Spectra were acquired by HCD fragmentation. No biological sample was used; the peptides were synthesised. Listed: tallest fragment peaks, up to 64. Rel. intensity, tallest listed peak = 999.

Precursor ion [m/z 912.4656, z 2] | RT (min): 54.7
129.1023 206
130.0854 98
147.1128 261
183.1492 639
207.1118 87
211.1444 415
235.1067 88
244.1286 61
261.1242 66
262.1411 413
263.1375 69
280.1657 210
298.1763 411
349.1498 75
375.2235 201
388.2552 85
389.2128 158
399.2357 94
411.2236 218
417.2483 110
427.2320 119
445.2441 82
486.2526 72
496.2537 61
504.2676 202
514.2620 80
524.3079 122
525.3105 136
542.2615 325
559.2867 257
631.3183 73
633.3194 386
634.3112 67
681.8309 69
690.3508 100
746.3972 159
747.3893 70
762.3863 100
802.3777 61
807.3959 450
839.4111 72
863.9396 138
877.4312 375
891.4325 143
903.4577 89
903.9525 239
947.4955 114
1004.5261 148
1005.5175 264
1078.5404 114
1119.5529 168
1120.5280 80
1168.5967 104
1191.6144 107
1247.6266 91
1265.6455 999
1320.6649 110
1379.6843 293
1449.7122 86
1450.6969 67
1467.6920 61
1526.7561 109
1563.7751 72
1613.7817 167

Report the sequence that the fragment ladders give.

The neutral mass of the precursor (m/z 912.4656, 2+) is 1822.917 Da.

The y ladder begins at 19.018 (water plus a proton) and is read from the C-terminus:
y1 147.1128: +128.0950 = K
y2 262.1411: +115.0283 = D
y3 375.2235: +113.0824 = L/I
y4 504.2676: +129.0441 = E
y5 633.3194: +129.0518 = E
y6 746.3972: +113.0778 = L/I
y7 877.4312: +131.0340 = M
y8 1005.5175: +128.0863 = K
y9 1168.5967: +163.0792 = Y
y10 1265.6455: +97.0488 = P
y11 1379.6843: +114.0388 = N
y12 1526.7561: +147.0718 = F
y13 1613.7817: +87.0256 = S
MH+ - last y ion: 210.14 = tentatively L/I + P, order unknown

The b series goes from the N-terminus, and its starting value is a proton (1.007):
b2 211.1444: +210.1371 = tentatively L/I + P, order unknown
b3 298.1763: +87.0319 = S
b4 445.2441: +147.0678 = F
b5 559.2867: +114.0426 = N
b(n) 947.4955: +388.2088 = a gap that this step does not resolve
b(n) 1078.5404: +131.0449 = M
b(n) 1191.6144: +113.0740 = L/I
b(n) 1320.6649: +129.0505 = E
b(n) 1449.7122: +129.0473 = E
MH+ less water exceeds the last b ion by 356.20, corresponding to a gap that this step does not resolve

Putting the steps together: {210.1371}SFNPYKMLEELDK. This is not a full sequence. Read L as L or I.

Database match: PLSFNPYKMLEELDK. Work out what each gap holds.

210.1371 = PL (calculated 210.137)
The peptide's calculated mass is 1822.918 Da.

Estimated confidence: confident
Matched peaks:
y(1): 147.1128
y(2): 262.1411
y(3): 375.2235
y(4): 504.2676
y(5): 633.3194
y(6): 746.3972
y(7): 877.4312
y(8): 1005.5175
y(9): 1168.5967
y(10): 1265.6455
y(11): 1379.6843
y(11)^2: 690.3508
y(12): 1526.7561
y(13): 1613.7817
y(13)^2: 807.3959
y(14)^2: 863.9396
b(2): 211.1444
b(3): 298.1763
b(4): 445.2441
b(5): 559.2867
b(8): 947.4955
b(9): 1078.5404
b(10): 1191.6144
b(11): 1320.6649
b(12): 1449.7122
b(14)^2: 839.4111
y(1)-H2O: 129.1023
y(1)-NH3: 130.0854
y(2)-H2O: 244.1286
y(4)-H2O: 486.2526
y(10)-H2O: 1247.6266
y(11)-NH3^2: 681.8309
b(3)-H2O: 280.1657
b(4)-H2O: 427.2320
b(5)-NH3: 542.2615
b(7)-NH3: 802.3777
a(2): 183.1492
a(4): 417.2483
precursor-H2O^2: 903.4577
precursor-NH3^2: 903.9525
internal SF-CO: 207.1118
internal SF: 235.1067
internal PY: 261.1242
internal SFN: 349.1498
internal PYKMLE: 762.3863